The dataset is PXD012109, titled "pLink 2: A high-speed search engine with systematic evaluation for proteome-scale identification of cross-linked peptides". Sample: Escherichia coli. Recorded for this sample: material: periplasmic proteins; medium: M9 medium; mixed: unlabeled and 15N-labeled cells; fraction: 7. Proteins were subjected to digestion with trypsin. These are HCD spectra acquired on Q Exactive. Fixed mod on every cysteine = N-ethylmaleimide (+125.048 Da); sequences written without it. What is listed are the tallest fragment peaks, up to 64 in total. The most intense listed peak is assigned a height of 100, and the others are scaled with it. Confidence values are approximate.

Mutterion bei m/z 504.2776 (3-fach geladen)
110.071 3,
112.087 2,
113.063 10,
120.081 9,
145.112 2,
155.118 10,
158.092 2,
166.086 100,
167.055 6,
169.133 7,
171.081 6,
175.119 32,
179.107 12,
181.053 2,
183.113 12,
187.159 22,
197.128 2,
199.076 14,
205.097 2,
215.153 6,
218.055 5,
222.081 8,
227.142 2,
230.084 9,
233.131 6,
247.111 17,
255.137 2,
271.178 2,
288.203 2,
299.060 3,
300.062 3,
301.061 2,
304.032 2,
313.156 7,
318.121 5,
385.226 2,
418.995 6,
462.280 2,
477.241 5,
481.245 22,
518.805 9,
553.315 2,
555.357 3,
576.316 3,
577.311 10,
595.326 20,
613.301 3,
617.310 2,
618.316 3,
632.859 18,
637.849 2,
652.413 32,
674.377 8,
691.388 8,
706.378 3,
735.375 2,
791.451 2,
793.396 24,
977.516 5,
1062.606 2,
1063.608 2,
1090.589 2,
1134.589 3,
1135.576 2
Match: VM(ox)IDNNRPPAVLR
Probability correct: 99%
Calculated mass: 1509.8086 Da
Mass error: +1.6 ppm
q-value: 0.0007
Protein match: Fructose-bisphosphate aldolase class 1 (fbaB, P0A991)
Protein positions: 39-51
Precursor neutral mass: 1509.811 Da
Peak identities:
112.087  imm(R-NH3)
158.092  y1-NH3
175.119  y1
183.113  b2-CH4SO
247.111  b2
271.178  y2-NH3
288.203  y2
518.805  y9++
555.357  y5
576.316  y10++
632.859  y11++
652.413  y6
674.377  y12-CH4SO++
706.378  y12++